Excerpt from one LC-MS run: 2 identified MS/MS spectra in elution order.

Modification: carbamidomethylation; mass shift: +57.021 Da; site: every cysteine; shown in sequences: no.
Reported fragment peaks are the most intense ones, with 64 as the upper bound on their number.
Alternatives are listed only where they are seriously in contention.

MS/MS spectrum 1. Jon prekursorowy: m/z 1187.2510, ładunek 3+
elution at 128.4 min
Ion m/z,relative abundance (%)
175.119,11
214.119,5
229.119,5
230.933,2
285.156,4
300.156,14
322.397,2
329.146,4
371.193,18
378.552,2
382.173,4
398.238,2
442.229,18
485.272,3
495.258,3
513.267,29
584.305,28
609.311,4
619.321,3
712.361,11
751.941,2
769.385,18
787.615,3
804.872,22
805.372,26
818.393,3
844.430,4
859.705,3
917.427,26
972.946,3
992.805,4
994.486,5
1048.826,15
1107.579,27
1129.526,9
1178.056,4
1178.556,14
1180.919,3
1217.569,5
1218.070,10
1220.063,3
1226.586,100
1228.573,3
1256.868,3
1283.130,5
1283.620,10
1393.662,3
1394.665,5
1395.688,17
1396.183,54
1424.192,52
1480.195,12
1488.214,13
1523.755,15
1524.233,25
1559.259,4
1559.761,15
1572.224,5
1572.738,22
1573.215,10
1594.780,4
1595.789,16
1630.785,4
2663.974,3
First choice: DLAAAAAQGPQLPPPQAQPQPSGTGGGVSGQDRYDR isolated at M+1
Assignment confidence: strong, 90%
Elemental formula: C150H236N48O53
Interpreted peaks:
1226.586: y24++
1396.183: y27++ 13C
1424.192: y28++
513.267: b6
584.305: b7
1107.579: b12
805.372: y16++ 13C
917.427: y18++
804.872: y16++
442.229: b5
371.193: b4
769.385: b9
1395.688: y27++
1559.761: y31++ 13C
1178.556: y23++ 13C
300.156: b3
1488.214: y29++
712.361: b8
175.119: y1
1218.070: y24-NH3++
1129.526: y22++
229.119: b2
1217.569: y24-H2O++
214.119: internal AAA
1283.130: y25++
1559.259: y31++
1594.780: y32++
609.311: y4
285.156: internal AAAA
1178.056: y23++
485.272: a6
1180.919: precursor-H2O+++
619.321: internal PPPQAQ
495.258: b6-H2O
972.946: y19-NH3++

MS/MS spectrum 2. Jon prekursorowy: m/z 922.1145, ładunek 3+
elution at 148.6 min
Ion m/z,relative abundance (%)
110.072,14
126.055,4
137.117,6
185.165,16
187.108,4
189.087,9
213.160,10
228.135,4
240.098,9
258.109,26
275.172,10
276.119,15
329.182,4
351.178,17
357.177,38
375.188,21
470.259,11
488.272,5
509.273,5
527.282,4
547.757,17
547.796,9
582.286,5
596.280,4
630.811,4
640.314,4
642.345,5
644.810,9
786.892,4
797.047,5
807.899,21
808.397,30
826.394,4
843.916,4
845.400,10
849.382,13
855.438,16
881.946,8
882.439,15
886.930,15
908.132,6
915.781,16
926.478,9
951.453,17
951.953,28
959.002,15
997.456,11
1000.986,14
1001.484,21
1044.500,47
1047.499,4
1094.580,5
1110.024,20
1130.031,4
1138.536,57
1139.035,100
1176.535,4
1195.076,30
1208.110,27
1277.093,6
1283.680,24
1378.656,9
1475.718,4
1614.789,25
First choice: TSSVLGMSVESAPAVEEEKGEELEQK isolated at M+1
Assignment confidence: strong, 90%
Elemental formula: C115H191N29O47S
Interpreted peaks:
1139.035: y21++ 13C
1138.536: y21++
1044.500: y19++
357.177: b4-H2O
1195.076: y22++
808.397: y14++ 13C
951.953: y17++ 13C
258.109: b3-H2O
1614.789: y14
375.188: b4
807.899: y14++
1001.484: y18++ 13C
1110.024: y20++
951.453: y17++
185.165: internal VL-CO
915.781: precursor-H2O+++
276.119: b3
886.930: y16++
1000.986: y18++
470.259: b5-H2O
213.160: internal VL
275.172: y2
189.087: b2
488.272: b5
187.108: internal SV
527.282: b6-H2O
1130.031: y21-NH3++

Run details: The sample originates from Homo sapiens. Conditions of this sample: material: cells; strain: 143B.TK- and its rho0 derivative (mixed); method: SILAC labelling, Q Exactive; silac mix: rho0 cells versus parental 143B.TK- cells. Enzyme: trypsin. Fragmentation | HCD.